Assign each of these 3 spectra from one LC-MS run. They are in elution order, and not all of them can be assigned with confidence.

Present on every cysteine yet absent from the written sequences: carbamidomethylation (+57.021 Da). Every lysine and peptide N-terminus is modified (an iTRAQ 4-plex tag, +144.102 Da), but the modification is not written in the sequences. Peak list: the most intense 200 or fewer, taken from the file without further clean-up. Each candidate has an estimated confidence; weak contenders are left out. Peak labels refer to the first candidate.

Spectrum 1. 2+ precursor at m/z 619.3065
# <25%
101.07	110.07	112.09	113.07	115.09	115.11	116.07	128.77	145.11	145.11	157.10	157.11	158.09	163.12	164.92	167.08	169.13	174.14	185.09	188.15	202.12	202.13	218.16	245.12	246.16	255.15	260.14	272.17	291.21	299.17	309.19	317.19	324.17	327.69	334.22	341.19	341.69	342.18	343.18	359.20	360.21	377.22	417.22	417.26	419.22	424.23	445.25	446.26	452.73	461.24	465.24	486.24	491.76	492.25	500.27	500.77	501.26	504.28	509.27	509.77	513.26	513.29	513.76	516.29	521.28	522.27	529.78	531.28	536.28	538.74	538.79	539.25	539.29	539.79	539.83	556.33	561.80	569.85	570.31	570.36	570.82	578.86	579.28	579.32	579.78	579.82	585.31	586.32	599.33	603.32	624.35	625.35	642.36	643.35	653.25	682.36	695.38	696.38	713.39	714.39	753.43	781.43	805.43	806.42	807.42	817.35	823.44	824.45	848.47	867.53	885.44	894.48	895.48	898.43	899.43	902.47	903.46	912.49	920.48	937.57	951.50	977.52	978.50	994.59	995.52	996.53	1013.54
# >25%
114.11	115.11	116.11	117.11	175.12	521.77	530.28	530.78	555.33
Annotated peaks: 115.11: reporter, 114.11: reporter, 116.11: reporter, 117.11: reporter, 175.12: y1, 555.33: y5, 359.20: y3, 342.18: y3-NH3, 570.31: prec-H3PO4(2+), 445.25: b3, 894.48: y9-H3PO4, 516.29: b4, 218.16: a1, 585.31: b5-H3PO4, 695.38: y7-H3PO4, 112.09: imm R-NH3, 246.16: b1, 570.82: prec-H3PO4(2+)+i, 145.11: intact tag, 556.33: y5+i, 624.35: y6-H3PO4, 823.44: y8-H3PO4, 781.43: b7-H3PO4, 682.36: b6-H3PO4, 895.48: y9-H3PO4+i, 317.19: b2, 158.09: y1-NH3, 417.26: a3, 696.38: y7-H3PO4+i, 341.19: y3-H2O, 115.11: reporter, 157.11: y1-H2O, 586.32: b5-H3PO4+i, 446.26: b3+i, 360.21: y3+i, 625.35: y6-H3PO4+i, 343.18: y3-NH3+i, 824.45: y8-H3PO4+i, 101.07: imm Q, 245.12: y2-NH3
ID: TAQAS[Phospho]PVPSR (firm, 99%)

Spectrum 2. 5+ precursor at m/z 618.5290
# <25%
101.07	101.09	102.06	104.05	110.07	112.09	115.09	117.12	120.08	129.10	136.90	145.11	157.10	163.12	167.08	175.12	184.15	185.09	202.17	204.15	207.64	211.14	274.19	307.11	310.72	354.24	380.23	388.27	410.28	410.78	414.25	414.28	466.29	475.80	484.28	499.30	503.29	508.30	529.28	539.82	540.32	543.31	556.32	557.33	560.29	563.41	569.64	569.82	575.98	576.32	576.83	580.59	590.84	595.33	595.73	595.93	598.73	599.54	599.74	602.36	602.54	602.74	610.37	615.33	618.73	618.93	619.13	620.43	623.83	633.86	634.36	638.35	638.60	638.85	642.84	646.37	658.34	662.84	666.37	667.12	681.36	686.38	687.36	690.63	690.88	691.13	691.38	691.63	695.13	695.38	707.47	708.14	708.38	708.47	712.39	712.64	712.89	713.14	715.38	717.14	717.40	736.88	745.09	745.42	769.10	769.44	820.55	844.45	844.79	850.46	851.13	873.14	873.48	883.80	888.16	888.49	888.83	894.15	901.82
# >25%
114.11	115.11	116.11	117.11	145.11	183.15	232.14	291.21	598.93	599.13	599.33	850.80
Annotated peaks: 116.11: reporter, 115.11: reporter, 117.11: reporter, 114.11: reporter, 599.33: prec-H3PO4(5+)+2i, 145.11: intact tag, 598.93: prec-H3PO4(5+), 599.13: prec-H3PO4(5+)+i, 232.14: b1, 291.21: y1, 556.32: b5, 410.78: y5(2+), 204.15: a1, 707.47: y4, 104.05: imm M, 633.86: y9(2+), 102.06: imm E, 354.24: y4(2+), 599.54: prec-H3PO4(5+)+3i, 634.36: y9(2+)+i, 310.72: y3(2+), 820.55: y5, 691.38: y10(2+), 620.43: y3, 687.36: b6, 466.29: y6-H2O(2+), 708.47: y4+i, 557.33: b5+i, 539.82: y7(2+), 540.32: y7(2+)+i, 499.30: b4, 563.41: y2, 414.28: a3, 117.12: reporter, 112.09: imm R-NH3, 274.19: y5(3+)
ID: SPIGGMAGIKRPS[Phospho]SDSTEELSGKK (tentative, 45%); alternatively SPIGGMAGIKRPSS[Phospho]DSTEELSGKK (tentative, 40%); alternatively SPIGGMAGIKRPSSDS[Phospho]TEELSGKK (speculative, 10%)

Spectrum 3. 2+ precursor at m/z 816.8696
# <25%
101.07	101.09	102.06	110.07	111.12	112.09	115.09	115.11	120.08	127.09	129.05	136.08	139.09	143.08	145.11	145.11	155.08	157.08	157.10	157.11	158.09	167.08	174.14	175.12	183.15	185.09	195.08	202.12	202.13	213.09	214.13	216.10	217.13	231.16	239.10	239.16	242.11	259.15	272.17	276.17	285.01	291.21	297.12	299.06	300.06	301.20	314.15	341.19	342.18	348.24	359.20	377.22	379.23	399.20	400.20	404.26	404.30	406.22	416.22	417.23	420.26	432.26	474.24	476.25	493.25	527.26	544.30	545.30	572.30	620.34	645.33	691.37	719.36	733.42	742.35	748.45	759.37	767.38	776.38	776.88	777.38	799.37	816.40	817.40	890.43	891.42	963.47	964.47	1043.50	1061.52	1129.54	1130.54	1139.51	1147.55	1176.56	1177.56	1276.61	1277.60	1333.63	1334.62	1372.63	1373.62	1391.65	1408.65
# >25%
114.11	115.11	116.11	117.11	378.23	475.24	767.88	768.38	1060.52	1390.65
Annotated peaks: 116.11: reporter, 115.11: reporter, 117.11: reporter, 114.11: reporter, 475.24: b4-H3PO4, 767.88: prec-H3PO4(2+), 1060.52: y10, 768.38: prec-H3PO4(2+)+i, 378.23: a3, 1061.52: y10+i, 175.12: y1, 174.14: a1, 416.22: y4, 406.22: b3, 145.11: intact tag, 259.15: b2, 759.37: y7, 202.13: b1, 399.20: y4-NH3, 120.08: imm F, 1333.63: y13-H3PO4, 963.47: y9, 476.25: b4-H3PO4+i, 342.18: y3-NH3, 572.30: b5-H3PO4, 1129.54: y11-H3PO4, 964.47: y9+i, 359.20: y3, 167.08: internal PS-H2O, 158.09: y1-NH3, 112.09: imm R-NH3, 1130.54: y11-H3PO4+i, 1043.50: y10-NH3, 115.11: reporter, 890.43: b8-H3PO4, 1276.61: y12-H3PO4, 645.33: y6, 719.36: b6-H3PO4, 742.35: y7-NH3, 379.23: a3+i, 127.09: internal GP-CO, 527.26: y5-NH3, 799.37: y8-NH3, 776.38: b7-H3PO4, 1176.56: b11-H3PO4, 400.20: y4-NH3+i, 417.23: y4+i, 1177.56: b11-H3PO4+i, 891.42: b8-H3PO4+i, 231.16: a2, 242.11: internal GPS, 157.10: internal PS-CO, 155.08: internal GP, 101.07: imm Q, 216.10: internal NT, 157.11: y1-H2O, 185.09: internal PS, 341.19: y3-H2O
ID: GGFS[Phospho]PFGNTQGPSR (firm, 99%)

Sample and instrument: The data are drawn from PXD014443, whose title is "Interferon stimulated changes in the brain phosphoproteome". Sample from Mus musculus. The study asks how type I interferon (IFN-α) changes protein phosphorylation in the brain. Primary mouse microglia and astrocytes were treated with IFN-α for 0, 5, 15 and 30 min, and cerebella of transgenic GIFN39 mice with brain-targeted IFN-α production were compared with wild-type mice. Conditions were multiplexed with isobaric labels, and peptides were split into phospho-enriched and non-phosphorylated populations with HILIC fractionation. The sample: material: primary astrocytes; extract: singly phosphorylated peptides; fraction: 2. The proteins had been digested by trypsin. Measured on Q Exactive.